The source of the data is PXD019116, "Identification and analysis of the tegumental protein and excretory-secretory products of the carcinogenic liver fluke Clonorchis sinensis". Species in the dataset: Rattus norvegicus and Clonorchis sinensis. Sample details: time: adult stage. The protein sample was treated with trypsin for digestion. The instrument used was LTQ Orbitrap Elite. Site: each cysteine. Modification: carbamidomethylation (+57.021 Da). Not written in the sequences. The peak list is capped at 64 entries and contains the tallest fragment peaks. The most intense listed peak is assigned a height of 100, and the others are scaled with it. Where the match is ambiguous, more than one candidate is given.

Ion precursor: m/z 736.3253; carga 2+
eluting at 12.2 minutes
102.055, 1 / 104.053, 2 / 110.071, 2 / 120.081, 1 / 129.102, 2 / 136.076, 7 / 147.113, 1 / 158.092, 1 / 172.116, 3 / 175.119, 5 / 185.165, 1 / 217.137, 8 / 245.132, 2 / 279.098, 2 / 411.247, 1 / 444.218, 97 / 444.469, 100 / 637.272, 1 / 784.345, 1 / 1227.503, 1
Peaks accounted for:
mz,ion
102.055,immonium E
104.053,immonium M
120.081,immonium F
158.092,y1-NH3
175.119,y1
217.137,a2
245.132,b2
637.272,y5
784.345,y6
1227.503,y11
Peptide: MLAGGEEFSSQCR, 90%
PTMs: only the fixed ones
Neutral mass: 1470.636 Da
Order not shown by the fragments: M1-L2, A3-E7, S9-C12